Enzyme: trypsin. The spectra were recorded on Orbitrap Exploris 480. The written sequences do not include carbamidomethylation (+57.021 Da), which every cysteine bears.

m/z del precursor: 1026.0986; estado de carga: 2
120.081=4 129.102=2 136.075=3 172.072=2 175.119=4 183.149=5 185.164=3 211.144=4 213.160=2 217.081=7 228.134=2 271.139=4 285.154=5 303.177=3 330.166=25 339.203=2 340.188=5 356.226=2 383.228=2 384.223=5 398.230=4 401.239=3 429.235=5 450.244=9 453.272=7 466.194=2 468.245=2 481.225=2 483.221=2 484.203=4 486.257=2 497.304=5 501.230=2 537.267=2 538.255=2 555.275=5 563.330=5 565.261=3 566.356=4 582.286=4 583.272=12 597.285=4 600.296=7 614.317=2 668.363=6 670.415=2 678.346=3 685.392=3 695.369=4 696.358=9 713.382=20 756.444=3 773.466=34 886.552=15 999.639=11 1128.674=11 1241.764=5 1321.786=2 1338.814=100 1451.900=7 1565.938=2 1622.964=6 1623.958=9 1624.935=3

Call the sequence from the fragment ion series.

The precursor ion at m/z 1026.0986 carries charge 2+, so its neutral mass is 2050.183 Da.

The y series goes from the C-terminus, and its starting value is water plus a proton (19.018):
y1 175.119: +156.101 = R
y2 303.177: +128.058 = Q
y3 450.244: +147.067 = F
y4 563.330: +113.086 = L/I
y6 773.466: +210.136 = a gap that may be L/I + P (this step gives no order)
y7 886.552: +113.086 = L/I
y8 999.639: +113.087 = L/I
y9 1128.674: +129.035 = E
y10 1241.764: +113.090 = L/I
y11 1338.814: +97.050 = P
y12 1451.900: +113.086 = L/I
y13 1565.938: +114.038 = N
y14 1622.964: +57.026 = G
Step from the final y ion to the whole peptide (MH+): 428.23 = residues not identified by this step

b ions: N-terminus first, starting mass one proton (1.007):
b2 217.081: +216.074 = a gap that may be D + T, or E + S (this step gives no order)
b3 330.166: +113.085 = L/I
b4 429.235: +99.069 = V
b5 486.257: +57.022 = G
b6 600.296: +114.039 = N
b7 713.382: +113.086 = L/I

Result: [216.074 Da]LVGNLPLELL[210.136 Da]LFQR, incomplete where a mass is shown. Any L could be I.

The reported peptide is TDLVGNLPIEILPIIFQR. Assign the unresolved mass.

216.074 Da is TD, whose residues add up to 216.075.
210.136 Da is PI, whose residues add up to 210.137.
The peptide's calculated mass is 2050.183 Da.

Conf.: very strong
Fragment annotation: y_11 1338.814, y_6 773.466, b_3 330.166, b_7 713.382, y_7 886.552, b_6-NH3 583.272, y_9 1128.674, y_8 999.639, b_7-NH3 696.358, y_3 450.244, y_14 iso1 1623.958, b_2 217.081, b_6 600.296, int LPIE 453.272, y_12 1451.900, y_14 1622.964, int LVGN 384.223, int PIE 340.188, int GNL 285.154, y_10 1241.764, int LP-CO 183.149, b_4 429.235, y_4 563.330, int LP 211.144, int PIEIL 566.356, y_1 175.119, int VGN 271.139, b_6-H2O 582.286, Imm-F 120.081, b_7-H2O 695.369, a_7 685.392, a_4 401.239, y_2 303.177, int LV-CO 185.164, y_6-NH3 756.444, int LV 213.160, int GN 172.072, y_13 1565.938, b_5 486.257, y_11-NH3 1321.786, b_5-H2O 468.245, int NL 228.134